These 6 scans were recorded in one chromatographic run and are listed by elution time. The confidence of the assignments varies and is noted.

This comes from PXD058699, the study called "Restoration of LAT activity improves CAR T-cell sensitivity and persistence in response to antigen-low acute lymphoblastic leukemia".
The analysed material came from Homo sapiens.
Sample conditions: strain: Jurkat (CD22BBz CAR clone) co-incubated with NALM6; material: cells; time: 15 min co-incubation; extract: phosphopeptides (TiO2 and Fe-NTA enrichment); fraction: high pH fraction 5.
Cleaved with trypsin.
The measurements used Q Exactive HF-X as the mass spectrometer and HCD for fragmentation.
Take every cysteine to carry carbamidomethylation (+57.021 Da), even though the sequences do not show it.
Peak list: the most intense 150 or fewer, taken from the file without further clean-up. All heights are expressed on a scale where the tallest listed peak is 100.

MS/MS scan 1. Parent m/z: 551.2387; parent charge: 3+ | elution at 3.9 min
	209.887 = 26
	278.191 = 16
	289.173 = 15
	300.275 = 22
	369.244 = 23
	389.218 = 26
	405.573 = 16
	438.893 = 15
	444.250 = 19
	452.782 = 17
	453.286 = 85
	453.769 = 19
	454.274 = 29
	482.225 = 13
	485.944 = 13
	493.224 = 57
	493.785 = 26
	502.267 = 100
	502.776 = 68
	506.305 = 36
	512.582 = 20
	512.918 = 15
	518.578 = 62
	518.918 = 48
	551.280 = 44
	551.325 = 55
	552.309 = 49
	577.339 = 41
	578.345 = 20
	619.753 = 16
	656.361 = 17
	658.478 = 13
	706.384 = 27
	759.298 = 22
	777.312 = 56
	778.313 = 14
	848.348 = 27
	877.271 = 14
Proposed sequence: ER[Label:13C(6)]EDS[Phospho]GDAEAHAFK[Label:2H(4)] (0.90)
Formula: C58[13C]6H93[2H]4N20O29P; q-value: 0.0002; Taxon: Homo sapiens; Stretches of unproven order: E1-D7, A12-K14
Fragment matches: 289.173 -> y5++, 369.244 -> y3+, 389.218 -> y7++, 506.305 -> y4+, 518.578 -> precursor-H3PO4+++, 518.918 -> precursor-H3PO4+++ isotope, 577.339 -> y5+, 578.345 -> y5+ isotope, 706.384 -> y6+, 777.312 -> b7-H3PO4+, 778.313 -> b7-H3PO4+ isotope, 848.348 -> b8-H3PO4+

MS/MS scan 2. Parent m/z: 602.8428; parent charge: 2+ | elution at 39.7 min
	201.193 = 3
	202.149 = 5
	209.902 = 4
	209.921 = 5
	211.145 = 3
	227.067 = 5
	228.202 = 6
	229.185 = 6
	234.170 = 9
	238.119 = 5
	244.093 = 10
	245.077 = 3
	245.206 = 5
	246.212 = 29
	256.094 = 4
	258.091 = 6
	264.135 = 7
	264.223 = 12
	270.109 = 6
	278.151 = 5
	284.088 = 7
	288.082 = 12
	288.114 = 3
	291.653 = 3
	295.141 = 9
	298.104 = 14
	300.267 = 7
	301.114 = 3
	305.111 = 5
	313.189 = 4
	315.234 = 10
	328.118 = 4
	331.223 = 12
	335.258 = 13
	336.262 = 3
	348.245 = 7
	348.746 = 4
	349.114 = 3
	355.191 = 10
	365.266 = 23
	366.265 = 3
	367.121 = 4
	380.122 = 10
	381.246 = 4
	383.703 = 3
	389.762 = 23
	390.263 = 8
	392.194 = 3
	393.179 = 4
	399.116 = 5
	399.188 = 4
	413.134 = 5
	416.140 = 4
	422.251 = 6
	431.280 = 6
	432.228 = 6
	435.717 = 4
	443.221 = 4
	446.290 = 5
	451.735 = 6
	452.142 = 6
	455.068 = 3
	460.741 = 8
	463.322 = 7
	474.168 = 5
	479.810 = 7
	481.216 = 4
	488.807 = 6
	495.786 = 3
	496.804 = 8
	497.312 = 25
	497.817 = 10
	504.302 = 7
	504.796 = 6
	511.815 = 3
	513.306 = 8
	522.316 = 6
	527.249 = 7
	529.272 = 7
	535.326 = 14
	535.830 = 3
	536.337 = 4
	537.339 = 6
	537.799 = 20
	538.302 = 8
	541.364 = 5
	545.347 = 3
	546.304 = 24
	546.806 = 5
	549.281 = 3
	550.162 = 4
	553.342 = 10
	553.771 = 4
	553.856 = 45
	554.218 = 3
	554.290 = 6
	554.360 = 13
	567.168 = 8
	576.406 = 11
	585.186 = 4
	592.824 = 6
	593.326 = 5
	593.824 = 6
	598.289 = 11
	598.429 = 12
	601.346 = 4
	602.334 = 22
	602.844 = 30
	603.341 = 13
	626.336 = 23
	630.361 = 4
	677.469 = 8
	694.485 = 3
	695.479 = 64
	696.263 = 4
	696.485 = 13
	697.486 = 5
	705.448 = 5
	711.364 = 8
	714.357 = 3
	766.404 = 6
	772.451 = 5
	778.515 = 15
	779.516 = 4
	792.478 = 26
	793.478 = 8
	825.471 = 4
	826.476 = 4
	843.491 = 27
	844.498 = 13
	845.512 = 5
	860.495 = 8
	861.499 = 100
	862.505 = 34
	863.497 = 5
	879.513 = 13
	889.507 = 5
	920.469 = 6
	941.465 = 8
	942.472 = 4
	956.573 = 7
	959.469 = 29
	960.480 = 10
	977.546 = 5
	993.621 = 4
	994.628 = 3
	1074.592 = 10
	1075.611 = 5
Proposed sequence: LK[Label:2H(4)]S[Phospho]SELQAIK[Label:2H(4)] (0.98)
Formula: C49H82[2H]8N13O19P; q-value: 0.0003; Taxon: Homo sapiens; Stretches of unproven order: I9-K10
Fragment matches: 228.202 -> b2-H2O+, 229.185 -> b2-NH3+, 246.212 -> b2+, 264.223 -> y2+, 313.189 -> internal LQA, 315.234 -> b3-H3PO4+, 335.258 -> y3+, 336.262 -> y3+ isotope, 422.251 -> b8-H3PO4++, 435.717 -> b7++, 446.290 -> y4-NH3+, 463.322 -> y4+, 497.312 -> y9-H3PO4++, 497.817 -> y9-H3PO4++ isotope, 537.799 -> y9-NH3++, 538.302 -> y9-NH3++ isotope, 546.304 -> y9++, 546.806 -> y9++ isotope, 553.856 -> precursor-H3PO4++, 554.360 -> precursor-H3PO4++ isotope, 576.406 -> y5+, 602.844 -> precursor++, 603.341 -> precursor++ isotope, 705.448 -> y6+, 772.451 -> b7-H3PO4+, 792.478 -> y7+, 793.478 -> y7+ isotope, 843.491 -> b8-H3PO4+, 844.498 -> b8-H3PO4+ isotope, 861.499 -> y8-H3PO4+, 862.505 -> y8-H3PO4+ isotope, 941.465 -> b8+, 942.472 -> b8+ isotope, 956.573 -> b9-H3PO4+, 959.469 -> y8+, 960.480 -> y8+ isotope, 993.621 -> y9-H3PO4+, 994.628 -> y9-H3PO4+ isotope, 1074.592 -> y9-NH3+

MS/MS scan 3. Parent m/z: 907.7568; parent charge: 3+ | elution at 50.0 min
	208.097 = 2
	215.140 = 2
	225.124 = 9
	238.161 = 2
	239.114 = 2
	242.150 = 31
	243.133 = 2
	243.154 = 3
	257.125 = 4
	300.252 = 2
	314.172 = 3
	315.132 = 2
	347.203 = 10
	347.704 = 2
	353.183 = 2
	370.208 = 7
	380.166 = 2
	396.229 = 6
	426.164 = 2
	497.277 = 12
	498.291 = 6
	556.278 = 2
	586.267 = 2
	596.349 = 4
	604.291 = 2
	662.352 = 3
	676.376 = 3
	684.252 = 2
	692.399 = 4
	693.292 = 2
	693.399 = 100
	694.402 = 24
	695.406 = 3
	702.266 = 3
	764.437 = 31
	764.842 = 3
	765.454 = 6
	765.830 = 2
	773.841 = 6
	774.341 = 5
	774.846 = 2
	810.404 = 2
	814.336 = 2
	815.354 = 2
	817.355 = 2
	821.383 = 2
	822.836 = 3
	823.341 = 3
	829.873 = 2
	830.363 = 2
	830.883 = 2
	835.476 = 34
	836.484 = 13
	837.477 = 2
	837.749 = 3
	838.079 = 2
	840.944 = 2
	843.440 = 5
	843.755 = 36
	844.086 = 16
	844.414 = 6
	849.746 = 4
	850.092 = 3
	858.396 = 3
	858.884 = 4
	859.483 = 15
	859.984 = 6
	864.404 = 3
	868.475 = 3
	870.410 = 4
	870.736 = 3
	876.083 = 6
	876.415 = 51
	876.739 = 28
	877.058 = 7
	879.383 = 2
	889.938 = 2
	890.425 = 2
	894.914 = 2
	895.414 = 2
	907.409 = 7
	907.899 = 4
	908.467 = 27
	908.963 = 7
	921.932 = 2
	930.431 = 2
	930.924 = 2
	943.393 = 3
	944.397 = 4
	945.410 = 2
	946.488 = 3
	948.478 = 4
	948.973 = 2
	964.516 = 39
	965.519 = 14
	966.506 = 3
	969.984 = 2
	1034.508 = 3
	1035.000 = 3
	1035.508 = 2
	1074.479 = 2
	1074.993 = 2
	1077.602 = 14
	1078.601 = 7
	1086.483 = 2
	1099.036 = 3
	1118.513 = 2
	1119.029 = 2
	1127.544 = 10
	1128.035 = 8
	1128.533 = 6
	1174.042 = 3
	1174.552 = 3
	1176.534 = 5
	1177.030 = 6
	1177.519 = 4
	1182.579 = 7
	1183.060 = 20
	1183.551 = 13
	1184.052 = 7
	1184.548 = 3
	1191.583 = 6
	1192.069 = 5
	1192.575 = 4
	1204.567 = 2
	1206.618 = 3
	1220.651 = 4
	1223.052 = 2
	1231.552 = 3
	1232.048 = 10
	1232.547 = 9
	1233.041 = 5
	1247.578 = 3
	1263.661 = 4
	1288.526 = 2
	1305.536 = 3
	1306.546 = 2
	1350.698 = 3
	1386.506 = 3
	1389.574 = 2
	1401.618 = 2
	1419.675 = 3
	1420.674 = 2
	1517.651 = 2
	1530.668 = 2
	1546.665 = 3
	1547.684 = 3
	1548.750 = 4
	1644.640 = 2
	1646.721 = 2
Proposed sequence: IQQGEEEEK[Label:2H(4)]ES[Phospho]SGEIEAAPVTGTGR[Label:13C(6)] (0.85); else IQQGEEEEK[Label:2H(4)]ESS[Phospho]GEIEAAPVTGTGR[Label:13C(6)] (0.15)
The peaks do not settle the modification site.
Formula: C101[13C]6H172[2H]4N31O49P; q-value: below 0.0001; Taxon: Homo sapiens; Stretches of unproven order: I1-Q2, G4-E5, G13-E14, G22-T23, G24-R25
Fragment matches, taking the likeliest candidate: 215.140 -> internal EI-CO, 225.124 -> b2-NH3+, 238.161 -> y2+, 242.150 -> b2+, 243.133 -> internal EI, 243.154 -> b2+ isotope, 257.125 -> internal QQ, 314.172 -> internal IEA, 315.132 -> internal QGE, 347.203 -> y7++, 347.704 -> y7++ isotope, 353.183 -> b3-NH3+, 370.208 -> b3+, 396.229 -> y4+, 497.277 -> y5+, 556.278 -> b5+, 596.349 -> y6+, 676.376 -> y7-NH3+, 693.399 -> y7+, 694.402 -> y7+ isotope, 695.406 -> y7+ 2nd isotope, 764.437 -> y8+, 773.841 -> b14-H3PO4++, 774.341 -> b14-H3PO4++ isotope, 774.846 -> b14-H3PO4++ 2nd isotope, 815.354 -> y16-NH3++, 822.836 -> b14++, 823.341 -> b14++ isotope, 835.476 -> y9+, 836.484 -> y9+ isotope, 840.944 -> y17-H3PO4++, 879.383 -> b15++, 889.938 -> y17++, 894.914 -> b16-H3PO4++, 895.414 -> b16-H3PO4++ isotope, 930.431 -> b17-H3PO4++, 943.393 -> b8+, 964.516 -> y10+, 965.519 -> y10+ isotope, 969.984 -> y19-H3PO4++, 1034.508 -> y20-H3PO4++, 1035.000 -> y20-H3PO4++ isotope, 1035.508 -> y20-H3PO4++ 2nd isotope, 1074.479 -> y20-H2O++, 1077.602 -> y11+, 1078.601 -> y11+ isotope, 1099.036 -> y21-H3PO4++, 1127.544 -> y22-H3PO4++, 1176.534 -> y22++, 1177.030 -> y22++ isotope, 1191.583 -> y23-H3PO4++, 1204.567 -> b10+, 1231.552 -> y23-H2O++, 1232.048 -> y23-NH3++, 1232.547 -> y23-NH3++ isotope, 1233.041 -> y23-NH3++ 2nd isotope, 1263.661 -> y13+, 1350.698 -> y14+, 1546.665 -> b14-H3PO4+, 1548.750 -> y16-H3PO4+, 1644.640 -> b14+, 1646.721 -> y16+

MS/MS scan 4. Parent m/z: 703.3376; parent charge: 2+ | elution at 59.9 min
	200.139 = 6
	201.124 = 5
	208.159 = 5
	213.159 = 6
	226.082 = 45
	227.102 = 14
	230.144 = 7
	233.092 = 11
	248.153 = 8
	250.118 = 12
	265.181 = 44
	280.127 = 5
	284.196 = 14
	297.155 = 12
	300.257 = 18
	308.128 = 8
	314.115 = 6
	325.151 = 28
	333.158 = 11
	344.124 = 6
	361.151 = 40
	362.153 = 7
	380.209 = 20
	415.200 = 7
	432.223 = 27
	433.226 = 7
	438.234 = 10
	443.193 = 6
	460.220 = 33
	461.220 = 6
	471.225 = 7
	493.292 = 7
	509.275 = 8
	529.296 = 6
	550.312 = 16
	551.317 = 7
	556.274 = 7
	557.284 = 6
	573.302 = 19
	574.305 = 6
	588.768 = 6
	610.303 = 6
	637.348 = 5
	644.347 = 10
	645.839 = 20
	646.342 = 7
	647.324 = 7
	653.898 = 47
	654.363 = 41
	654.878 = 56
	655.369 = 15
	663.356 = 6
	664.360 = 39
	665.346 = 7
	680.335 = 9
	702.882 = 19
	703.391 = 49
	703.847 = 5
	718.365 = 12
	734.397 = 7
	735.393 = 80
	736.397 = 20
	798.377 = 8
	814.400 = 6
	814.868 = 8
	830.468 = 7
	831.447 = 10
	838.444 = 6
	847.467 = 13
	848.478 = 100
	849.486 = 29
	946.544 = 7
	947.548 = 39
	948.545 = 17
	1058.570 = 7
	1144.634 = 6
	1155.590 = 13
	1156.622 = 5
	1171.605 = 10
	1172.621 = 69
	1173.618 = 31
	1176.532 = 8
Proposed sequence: YS[Phospho]QVLANGLDNK[Label:2H(4)] (0.99)
Formula: C57H89[2H]4N16O23P; Taxon: Homo sapiens; Stretches of unproven order: Y1-Q3, N11-K12
Fragment matches: 213.159 -> internal VL, 233.092 -> b2-H3PO4+, 248.153 -> y2-NH3+, 265.181 -> y2+, 284.196 -> internal VLA, 361.151 -> b3-H3PO4+, 362.153 -> b3-H3PO4+ isotope, 380.209 -> y3+, 460.220 -> b4-H3PO4+, 461.220 -> b4-H3PO4+ isotope, 493.292 -> y4+, 529.296 -> y10-H2O++, 550.312 -> y5+, 551.317 -> y5+ isotope, 573.302 -> b5-H3PO4+, 574.305 -> b5-H3PO4+ isotope, 644.347 -> b6-H3PO4+, 647.324 -> y6-NH3+, 664.360 -> y6+, 718.365 -> y7-NH3+, 735.393 -> y7+, 736.397 -> y7+ isotope, 830.468 -> y8-H2O+, 831.447 -> y8-NH3+, 848.478 -> y8+, 849.486 -> y8+ isotope, 947.548 -> y9+, 948.545 -> y9+ isotope, 1058.570 -> y10-NH3+, 1144.634 -> y11-H3PO4+

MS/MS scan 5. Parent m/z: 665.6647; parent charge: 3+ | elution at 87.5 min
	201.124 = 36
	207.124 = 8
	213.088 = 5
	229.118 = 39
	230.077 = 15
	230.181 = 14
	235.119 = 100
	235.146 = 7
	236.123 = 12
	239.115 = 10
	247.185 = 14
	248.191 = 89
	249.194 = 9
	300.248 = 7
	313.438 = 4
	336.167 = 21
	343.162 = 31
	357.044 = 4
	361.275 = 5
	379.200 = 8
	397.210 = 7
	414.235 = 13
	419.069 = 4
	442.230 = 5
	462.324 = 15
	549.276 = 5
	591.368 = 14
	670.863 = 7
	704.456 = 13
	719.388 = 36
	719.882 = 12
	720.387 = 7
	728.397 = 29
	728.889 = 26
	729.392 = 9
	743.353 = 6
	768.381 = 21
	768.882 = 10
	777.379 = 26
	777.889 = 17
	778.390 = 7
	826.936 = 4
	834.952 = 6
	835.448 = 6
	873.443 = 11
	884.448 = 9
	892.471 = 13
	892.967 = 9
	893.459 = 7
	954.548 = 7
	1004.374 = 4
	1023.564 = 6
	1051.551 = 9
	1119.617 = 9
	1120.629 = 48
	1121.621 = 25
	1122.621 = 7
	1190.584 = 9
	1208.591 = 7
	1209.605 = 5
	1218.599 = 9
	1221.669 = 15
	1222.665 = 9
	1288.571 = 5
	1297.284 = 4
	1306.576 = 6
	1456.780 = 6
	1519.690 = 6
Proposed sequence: LDNVPHTPS[Phospho]SYIETLPK[Label:2H(4)] (0.80); else LDNVPHTPSS[Phospho]YIETLPK[Label:2H(4)] (0.10); else LDNVPHT[Phospho]PSSYIETLPK[Label:2H(4)] (0.05)
The peaks do not settle the modification site.
Taxon: Homo sapiens
Fragment matches, taking the likeliest candidate: 201.124 -> a2+, 207.124 -> internal PH-CO, 229.118 -> b2+, 230.077 -> internal DN, 230.181 -> y2-H2O+, 235.119 -> internal PH, 236.123 -> internal PH isotope, 239.115 -> internal HT, 248.191 -> y2+, 249.194 -> y2+ isotope, 336.167 -> internal PHT, 343.162 -> b3+, 361.275 -> y3+, 414.235 -> a4+, 442.230 -> b4+, 462.324 -> y4+, 591.368 -> y5+, 704.456 -> y6+, 728.397 -> y13-H3PO4++, 768.381 -> y13-H2O++, 768.882 -> y13-H2O++ isotope, 834.952 -> y15-H3PO4++, 835.448 -> y15-H3PO4++ isotope, 892.471 -> y16-H3PO4++, 892.967 -> y16-H3PO4++ isotope, 954.548 -> y8+, 1023.564 -> y9-H3PO4+, 1120.629 -> y10-H3PO4+, 1218.599 -> y10+, 1221.669 -> y11-H3PO4+, 1222.665 -> y11-H3PO4+ isotope

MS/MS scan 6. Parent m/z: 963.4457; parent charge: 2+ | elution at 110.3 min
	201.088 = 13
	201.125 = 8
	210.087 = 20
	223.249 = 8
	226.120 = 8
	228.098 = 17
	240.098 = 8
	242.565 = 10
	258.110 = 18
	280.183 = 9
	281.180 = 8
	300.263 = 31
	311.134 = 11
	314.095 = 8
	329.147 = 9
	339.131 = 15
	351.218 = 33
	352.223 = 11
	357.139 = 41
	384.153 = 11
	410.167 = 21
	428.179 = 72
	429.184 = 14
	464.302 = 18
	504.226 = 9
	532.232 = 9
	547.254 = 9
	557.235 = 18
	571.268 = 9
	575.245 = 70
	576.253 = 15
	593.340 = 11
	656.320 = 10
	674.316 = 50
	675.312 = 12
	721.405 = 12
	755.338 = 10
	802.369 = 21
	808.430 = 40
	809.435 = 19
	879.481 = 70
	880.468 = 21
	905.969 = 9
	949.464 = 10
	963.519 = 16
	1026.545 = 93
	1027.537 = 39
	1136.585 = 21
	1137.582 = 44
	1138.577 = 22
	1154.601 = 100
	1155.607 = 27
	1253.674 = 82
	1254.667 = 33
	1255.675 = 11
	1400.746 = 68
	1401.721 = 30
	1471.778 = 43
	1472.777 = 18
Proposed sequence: S[Phospho]TGEAFVQFASQEIAEK[Label:2H(4)] (0.80); else ST[Phospho]GEAFVQFASQEIAEK[Label:2H(4)] (0.15)
The peaks do not settle the modification site.
Fragment matches, taking the likeliest candidate: 201.088 -> internal EA, 228.098 -> b3-H3PO4+, 240.098 -> internal QE-H2O, 258.110 -> internal QE, 280.183 -> y2+, 351.218 -> y3+, 352.223 -> y3+ isotope, 357.139 -> b4-H3PO4+, 428.179 -> b5-H3PO4+, 429.184 -> b5-H3PO4+ isotope, 464.302 -> y4+, 575.245 -> b6-H3PO4+, 576.253 -> b6-H3PO4+ isotope, 593.340 -> y5+, 674.316 -> b7-H3PO4+, 721.405 -> y6+, 802.369 -> b8-H3PO4+, 808.430 -> y7+, 809.435 -> y7+ isotope, 879.481 -> y8+, 1026.545 -> y9+, 1136.585 -> y10-H2O+, 1137.582 -> y10-NH3+, 1138.577 -> y10-NH3+ isotope, 1154.601 -> y10+, 1155.607 -> y10+ isotope, 1253.674 -> y11+, 1254.667 -> y11+ isotope, 1255.675 -> y11+ 2nd isotope, 1400.746 -> y12+, 1471.778 -> y13+, 1472.777 -> y13+ isotope